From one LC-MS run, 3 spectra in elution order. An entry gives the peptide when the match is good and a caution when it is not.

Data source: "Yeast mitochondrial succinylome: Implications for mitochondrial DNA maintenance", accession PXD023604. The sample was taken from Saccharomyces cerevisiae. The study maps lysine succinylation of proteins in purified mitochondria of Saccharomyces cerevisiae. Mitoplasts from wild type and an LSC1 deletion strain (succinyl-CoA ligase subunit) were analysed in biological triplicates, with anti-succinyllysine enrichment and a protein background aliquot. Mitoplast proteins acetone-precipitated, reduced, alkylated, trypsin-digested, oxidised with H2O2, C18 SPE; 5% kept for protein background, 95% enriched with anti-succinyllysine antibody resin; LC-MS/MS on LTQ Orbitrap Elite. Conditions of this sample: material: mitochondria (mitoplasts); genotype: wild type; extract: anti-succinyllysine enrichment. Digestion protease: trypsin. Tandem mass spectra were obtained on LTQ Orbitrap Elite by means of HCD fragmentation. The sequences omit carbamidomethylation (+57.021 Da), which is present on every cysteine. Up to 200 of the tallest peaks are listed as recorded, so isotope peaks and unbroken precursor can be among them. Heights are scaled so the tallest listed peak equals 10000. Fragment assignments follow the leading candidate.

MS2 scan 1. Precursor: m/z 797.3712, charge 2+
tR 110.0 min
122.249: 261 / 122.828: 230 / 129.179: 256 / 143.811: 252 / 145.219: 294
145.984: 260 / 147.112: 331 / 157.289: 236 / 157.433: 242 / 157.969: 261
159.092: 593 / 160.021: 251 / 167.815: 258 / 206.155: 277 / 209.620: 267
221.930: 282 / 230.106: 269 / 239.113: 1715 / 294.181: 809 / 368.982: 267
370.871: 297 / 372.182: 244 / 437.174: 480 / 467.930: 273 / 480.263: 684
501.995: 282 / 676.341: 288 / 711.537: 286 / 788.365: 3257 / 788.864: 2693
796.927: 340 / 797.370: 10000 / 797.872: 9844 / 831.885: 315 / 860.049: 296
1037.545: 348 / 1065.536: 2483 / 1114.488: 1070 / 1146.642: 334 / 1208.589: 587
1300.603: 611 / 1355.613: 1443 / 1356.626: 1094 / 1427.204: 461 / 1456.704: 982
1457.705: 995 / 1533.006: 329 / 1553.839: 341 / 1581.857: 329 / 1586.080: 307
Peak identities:
147.112,y1
159.092,immonium W
239.113,b2
294.181,y2
480.263,y3
788.365,p-H2O++
788.864,p-H2O++ M+1
797.370,p++
797.872,p++ M+1
1114.488,b9
1355.613,y10
1356.626,y10 M+1
Sequences that fit: {"HTFNDEQIEWFK": "60%"}

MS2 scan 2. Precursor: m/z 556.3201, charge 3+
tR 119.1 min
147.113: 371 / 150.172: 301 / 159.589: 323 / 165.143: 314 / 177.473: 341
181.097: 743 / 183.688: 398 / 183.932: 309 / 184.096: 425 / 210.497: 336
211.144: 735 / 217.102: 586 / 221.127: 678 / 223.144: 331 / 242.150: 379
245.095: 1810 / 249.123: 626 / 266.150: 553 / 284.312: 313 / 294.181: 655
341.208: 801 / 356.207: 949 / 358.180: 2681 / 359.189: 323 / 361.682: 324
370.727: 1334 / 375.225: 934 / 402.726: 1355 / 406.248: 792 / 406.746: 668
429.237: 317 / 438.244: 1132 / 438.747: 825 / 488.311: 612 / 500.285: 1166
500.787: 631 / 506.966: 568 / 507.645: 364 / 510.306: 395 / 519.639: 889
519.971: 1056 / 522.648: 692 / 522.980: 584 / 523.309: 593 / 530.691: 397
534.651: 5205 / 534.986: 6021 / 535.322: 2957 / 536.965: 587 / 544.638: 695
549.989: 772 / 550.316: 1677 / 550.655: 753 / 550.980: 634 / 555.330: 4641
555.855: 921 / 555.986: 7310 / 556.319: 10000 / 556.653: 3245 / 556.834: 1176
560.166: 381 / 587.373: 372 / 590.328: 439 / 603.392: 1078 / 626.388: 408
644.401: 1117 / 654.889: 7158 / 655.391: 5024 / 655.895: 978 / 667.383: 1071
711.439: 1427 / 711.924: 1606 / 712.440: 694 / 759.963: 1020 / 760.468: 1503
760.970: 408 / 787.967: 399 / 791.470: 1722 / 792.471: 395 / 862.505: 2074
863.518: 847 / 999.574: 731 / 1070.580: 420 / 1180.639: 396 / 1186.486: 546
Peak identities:
147.113,y1
181.097,b2-CH4SO
211.144,internal PL
217.102,a2
245.095,b2
294.181,b3-CH4SO
358.180,b3
375.225,y2
402.726,b7++
429.237,b8-H2O++
438.244,b8++
438.747,b8++ M+1
488.311,y3
500.285,y8++
500.787,y8++ M+1
534.651,p-CH4SO+++
534.986,p-CH4SO+++ M+1
535.322,p-CH4SO+++ M+2
549.989,p-H2O+++
550.316,p-NH3+++
550.655,p-NH3+++ M+1
555.986,p+++
556.319,p+++ M+1
556.653,p+++ M+2
587.373,y4
603.392,b6-CH4SO
644.401,y5
654.889,y11++
655.391,y11++ M+1
655.895,y11++ M+2
667.383,b6
711.439,y12++
759.963,y13++
760.468,y13++ M+1
760.970,y13++ M+2
791.470,y6
792.471,y6 M+1
862.505,y7
999.574,y8
Sequences that fit: {"M[Oxidation]PLPLVHAFGVLK[Succinyl]K selected as M+1": "80%", "M[Oxidation]PLPLVHAFGVLKK[Succinyl] selected as M+1": "10%"}
These differ only in where the modification sits.

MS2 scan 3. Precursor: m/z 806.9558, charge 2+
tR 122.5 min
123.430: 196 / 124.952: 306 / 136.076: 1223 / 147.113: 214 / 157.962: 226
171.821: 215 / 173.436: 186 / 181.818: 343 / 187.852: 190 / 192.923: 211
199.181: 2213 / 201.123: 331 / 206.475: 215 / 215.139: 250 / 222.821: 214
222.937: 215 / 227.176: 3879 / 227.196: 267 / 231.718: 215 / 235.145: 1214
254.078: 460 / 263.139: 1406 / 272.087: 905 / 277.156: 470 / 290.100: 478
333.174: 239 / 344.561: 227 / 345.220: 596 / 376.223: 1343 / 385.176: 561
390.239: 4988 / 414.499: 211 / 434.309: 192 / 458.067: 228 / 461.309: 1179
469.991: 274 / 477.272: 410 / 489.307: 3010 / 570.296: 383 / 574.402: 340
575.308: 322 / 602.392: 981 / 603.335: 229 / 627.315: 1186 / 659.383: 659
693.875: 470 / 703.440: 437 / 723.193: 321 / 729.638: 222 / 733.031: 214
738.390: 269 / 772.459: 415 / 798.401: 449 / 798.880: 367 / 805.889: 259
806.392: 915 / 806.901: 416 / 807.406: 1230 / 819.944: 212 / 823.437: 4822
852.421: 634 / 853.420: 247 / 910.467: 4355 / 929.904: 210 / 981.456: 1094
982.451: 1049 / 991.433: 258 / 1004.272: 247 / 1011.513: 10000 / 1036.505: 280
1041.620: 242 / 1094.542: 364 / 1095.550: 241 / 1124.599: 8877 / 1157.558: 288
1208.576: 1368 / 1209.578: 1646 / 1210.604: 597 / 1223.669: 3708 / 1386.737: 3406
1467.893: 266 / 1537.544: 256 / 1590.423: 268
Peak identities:
136.076,immonium Y
147.113,y1
199.181,a2
215.139,internal IT
227.176,b2
235.145,internal YV-CO
263.139,internal YV
277.156,internal LY
376.223,internal LYV
390.239,b3
461.309,a4
477.272,internal YVIT
489.307,b4
570.296,y4
602.392,b5
603.335,y11-H2O++
627.315,y5
693.875,y12++
703.440,b6
772.459,b7-H2O
823.437,y7
910.467,y8
1011.513,y9
1124.599,y10
1223.669,y11
1386.737,y12
Sequences that fit: {"LLYVITSPVGPYYK": "99%"}
PTMs: none
Elemental formula: C80H121N15O20
Matched intensity: 72%
Specificity: one end was not made by the enzyme